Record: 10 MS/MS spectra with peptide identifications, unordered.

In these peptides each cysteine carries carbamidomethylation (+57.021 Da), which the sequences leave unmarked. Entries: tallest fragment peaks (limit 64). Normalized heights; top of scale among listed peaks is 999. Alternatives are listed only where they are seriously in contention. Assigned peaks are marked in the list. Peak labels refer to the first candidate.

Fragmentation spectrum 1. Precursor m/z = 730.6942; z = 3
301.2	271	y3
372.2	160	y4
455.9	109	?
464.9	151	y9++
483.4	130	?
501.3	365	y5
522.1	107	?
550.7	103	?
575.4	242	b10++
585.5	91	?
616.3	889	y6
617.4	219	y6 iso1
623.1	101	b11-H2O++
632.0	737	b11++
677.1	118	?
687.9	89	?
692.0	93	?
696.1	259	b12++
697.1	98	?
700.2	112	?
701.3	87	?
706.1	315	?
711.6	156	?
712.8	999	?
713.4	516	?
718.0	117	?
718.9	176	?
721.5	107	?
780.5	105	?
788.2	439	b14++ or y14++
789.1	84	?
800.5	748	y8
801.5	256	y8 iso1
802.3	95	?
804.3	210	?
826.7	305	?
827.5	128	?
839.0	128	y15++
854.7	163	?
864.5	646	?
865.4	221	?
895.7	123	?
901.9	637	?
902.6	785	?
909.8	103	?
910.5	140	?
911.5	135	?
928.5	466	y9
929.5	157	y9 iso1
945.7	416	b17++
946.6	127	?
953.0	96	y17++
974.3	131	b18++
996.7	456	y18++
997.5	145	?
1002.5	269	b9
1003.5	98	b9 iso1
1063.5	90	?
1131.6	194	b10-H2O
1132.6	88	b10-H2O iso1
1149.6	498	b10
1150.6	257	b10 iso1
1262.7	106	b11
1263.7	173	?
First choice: VVSIDTEEEFLQALDEAGPK (firm)

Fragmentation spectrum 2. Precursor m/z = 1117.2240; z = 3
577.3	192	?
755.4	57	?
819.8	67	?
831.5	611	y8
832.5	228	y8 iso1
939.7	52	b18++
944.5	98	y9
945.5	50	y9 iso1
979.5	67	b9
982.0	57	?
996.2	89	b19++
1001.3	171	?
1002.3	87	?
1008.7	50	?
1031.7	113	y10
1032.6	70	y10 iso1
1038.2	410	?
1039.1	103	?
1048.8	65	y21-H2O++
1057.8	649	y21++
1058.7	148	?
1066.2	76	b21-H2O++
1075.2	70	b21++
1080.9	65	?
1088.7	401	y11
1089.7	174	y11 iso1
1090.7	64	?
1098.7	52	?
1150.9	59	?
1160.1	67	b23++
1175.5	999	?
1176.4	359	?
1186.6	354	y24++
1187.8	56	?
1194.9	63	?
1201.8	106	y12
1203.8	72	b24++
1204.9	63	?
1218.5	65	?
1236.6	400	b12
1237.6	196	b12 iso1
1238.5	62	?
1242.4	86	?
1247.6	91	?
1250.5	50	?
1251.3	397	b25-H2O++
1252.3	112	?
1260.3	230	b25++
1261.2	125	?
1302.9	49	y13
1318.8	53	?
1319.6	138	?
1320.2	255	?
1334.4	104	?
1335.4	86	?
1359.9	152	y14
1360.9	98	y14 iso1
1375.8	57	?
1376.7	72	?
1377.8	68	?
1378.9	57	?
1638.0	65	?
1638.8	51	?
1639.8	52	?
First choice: AYGTDKVEDGAEPGPYVQIGTLGSIPSTQLASK (good)

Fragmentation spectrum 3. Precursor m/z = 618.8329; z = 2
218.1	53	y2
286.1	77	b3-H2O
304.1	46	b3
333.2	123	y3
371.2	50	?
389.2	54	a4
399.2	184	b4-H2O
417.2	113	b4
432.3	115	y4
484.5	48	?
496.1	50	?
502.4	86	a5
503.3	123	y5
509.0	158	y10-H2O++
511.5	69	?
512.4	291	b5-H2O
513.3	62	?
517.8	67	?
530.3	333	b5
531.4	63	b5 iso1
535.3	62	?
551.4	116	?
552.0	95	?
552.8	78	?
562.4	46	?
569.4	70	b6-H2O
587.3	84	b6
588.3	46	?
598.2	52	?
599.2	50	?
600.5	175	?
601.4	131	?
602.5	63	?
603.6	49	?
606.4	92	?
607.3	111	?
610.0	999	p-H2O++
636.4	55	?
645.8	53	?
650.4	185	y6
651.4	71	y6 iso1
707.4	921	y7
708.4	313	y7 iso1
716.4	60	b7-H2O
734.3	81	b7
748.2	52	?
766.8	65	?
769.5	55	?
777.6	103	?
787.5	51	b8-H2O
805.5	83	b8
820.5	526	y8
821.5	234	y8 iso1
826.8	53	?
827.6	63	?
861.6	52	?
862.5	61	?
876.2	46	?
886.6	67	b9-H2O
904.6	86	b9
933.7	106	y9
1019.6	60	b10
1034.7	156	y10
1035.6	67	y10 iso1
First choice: MATILGFAVDAK (firm)

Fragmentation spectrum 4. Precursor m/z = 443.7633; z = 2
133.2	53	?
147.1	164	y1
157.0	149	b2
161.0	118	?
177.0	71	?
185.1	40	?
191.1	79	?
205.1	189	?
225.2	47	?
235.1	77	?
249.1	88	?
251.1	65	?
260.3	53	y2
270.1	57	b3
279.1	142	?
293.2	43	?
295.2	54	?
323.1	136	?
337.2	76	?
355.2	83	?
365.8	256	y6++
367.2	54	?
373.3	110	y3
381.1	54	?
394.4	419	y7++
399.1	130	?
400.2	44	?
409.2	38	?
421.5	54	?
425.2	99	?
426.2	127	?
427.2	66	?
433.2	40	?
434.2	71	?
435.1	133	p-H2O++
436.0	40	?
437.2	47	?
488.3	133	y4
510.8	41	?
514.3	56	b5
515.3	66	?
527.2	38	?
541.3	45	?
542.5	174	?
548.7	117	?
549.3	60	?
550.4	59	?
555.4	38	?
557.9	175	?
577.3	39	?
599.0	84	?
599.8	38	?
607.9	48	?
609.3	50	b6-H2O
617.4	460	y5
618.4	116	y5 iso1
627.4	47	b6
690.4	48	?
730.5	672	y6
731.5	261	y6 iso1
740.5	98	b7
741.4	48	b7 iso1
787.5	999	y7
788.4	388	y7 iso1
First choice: VGLEDIIK (firm)

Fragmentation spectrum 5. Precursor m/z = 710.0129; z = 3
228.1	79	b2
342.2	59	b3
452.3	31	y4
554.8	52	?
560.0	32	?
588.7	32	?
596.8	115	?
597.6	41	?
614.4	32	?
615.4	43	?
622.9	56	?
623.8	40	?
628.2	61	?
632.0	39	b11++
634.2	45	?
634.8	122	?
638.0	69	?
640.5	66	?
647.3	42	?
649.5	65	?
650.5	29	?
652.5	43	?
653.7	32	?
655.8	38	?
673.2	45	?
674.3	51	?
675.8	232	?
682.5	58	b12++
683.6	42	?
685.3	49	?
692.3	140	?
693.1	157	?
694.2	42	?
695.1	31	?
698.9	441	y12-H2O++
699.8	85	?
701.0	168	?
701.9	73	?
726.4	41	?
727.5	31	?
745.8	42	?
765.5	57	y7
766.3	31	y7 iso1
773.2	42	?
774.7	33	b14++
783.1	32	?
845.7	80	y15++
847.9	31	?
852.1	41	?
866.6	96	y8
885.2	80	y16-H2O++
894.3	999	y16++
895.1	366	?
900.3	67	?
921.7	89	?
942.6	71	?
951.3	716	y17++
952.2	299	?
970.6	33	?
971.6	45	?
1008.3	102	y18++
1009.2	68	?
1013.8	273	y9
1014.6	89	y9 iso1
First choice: LNNPSSTTHYFTALEFASK (firm)

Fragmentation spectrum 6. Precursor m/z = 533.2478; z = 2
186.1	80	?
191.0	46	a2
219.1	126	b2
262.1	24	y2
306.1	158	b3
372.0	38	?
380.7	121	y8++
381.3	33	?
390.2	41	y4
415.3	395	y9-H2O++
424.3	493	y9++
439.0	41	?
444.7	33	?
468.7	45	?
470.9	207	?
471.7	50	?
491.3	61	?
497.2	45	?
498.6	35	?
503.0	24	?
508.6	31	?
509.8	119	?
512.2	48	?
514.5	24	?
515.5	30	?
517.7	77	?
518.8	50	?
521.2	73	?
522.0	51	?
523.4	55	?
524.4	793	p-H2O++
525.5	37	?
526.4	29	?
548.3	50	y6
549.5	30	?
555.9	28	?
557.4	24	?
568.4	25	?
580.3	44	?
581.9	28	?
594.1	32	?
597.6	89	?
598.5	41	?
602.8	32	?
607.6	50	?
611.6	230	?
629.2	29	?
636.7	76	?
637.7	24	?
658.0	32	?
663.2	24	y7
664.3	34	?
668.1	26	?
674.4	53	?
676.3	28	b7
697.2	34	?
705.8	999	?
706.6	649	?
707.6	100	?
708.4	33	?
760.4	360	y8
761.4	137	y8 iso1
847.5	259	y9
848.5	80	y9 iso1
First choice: FASPDSAGASR (firm)

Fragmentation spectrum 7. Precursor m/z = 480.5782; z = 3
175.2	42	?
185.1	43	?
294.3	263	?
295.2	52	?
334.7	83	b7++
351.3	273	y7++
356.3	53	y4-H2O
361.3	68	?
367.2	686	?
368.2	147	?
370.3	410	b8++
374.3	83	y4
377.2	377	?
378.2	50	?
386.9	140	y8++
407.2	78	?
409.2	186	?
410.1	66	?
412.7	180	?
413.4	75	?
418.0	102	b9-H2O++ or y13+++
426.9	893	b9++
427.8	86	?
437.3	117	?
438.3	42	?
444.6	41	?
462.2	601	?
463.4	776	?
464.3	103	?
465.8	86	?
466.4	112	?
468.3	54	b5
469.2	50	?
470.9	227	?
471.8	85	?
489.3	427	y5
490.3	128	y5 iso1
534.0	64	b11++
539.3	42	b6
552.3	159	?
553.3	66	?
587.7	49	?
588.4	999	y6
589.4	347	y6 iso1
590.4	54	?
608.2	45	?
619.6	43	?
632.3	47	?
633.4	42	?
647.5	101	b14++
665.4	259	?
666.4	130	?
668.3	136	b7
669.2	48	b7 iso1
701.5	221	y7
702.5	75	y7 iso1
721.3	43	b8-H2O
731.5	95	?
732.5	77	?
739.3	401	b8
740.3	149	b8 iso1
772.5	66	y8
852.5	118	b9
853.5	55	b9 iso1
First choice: MGHAAAEALVDAGVK (firm)

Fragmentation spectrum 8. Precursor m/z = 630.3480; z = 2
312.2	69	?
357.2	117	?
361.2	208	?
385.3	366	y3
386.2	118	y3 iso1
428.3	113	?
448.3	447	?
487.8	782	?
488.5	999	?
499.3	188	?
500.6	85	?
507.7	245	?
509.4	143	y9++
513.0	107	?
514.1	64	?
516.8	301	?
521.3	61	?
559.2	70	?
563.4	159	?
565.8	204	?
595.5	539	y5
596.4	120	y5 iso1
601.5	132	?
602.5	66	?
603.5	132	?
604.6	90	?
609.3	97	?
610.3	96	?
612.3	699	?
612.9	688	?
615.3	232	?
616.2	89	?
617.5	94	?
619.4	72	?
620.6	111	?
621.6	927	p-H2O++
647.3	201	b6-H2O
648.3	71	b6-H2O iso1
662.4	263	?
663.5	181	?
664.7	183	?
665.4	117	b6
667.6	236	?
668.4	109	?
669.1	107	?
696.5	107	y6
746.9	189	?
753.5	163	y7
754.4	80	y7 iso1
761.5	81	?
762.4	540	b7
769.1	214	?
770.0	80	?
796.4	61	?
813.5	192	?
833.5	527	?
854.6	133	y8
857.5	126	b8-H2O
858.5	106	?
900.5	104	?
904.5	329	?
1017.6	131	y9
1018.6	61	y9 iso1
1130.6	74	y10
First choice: EIYTGTPIPLR (firm)

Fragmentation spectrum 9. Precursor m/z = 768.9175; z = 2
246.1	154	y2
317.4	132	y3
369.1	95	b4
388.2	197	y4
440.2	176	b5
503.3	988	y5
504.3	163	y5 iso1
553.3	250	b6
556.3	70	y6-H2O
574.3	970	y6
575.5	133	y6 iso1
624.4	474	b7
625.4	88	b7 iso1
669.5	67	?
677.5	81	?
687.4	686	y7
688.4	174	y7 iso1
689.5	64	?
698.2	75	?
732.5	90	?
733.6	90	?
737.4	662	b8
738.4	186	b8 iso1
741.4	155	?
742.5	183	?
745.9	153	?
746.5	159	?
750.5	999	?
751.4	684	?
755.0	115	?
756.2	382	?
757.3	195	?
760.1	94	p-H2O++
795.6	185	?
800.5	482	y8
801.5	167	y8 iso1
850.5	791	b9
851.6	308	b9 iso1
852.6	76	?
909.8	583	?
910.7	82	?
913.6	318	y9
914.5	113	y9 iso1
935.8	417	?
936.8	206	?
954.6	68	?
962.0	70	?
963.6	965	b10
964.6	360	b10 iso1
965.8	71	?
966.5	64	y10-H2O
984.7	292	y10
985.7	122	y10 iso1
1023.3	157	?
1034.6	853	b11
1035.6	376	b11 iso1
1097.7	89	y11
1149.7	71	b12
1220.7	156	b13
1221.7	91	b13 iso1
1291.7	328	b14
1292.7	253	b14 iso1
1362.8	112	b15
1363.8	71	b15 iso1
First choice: (pyro)-QADAALALLLADAAAR (firm)

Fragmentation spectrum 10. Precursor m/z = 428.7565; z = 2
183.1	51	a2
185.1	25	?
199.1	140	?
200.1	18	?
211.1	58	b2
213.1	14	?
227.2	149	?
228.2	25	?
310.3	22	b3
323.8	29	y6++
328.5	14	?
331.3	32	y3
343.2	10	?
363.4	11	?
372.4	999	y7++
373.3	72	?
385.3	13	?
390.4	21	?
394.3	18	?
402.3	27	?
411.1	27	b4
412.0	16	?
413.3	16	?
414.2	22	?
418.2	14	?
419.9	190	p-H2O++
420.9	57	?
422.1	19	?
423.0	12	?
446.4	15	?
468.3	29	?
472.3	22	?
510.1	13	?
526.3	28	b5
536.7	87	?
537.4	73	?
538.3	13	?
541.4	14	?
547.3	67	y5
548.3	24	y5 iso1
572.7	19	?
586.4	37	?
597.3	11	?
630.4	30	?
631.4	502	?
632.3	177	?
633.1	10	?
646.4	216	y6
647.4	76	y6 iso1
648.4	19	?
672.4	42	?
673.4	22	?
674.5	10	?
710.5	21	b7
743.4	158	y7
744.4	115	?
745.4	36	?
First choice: LPVTDAIK (firm)

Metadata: The sample was taken from Chlamydomonas reinhardtii. Recorded for this sample: run type: fraction series; strain: UTEX 2337 (cell wall-less); material: whole cells; extract: nuclear extract (CelLytic PN kit); method: size exclusion fractionation (BioSep-SEC-s4000), Orbitrap Fusion; fraction: 34. The protease here was trypsin. Fragment masses are of low resolution, good to about 0.5 m/z.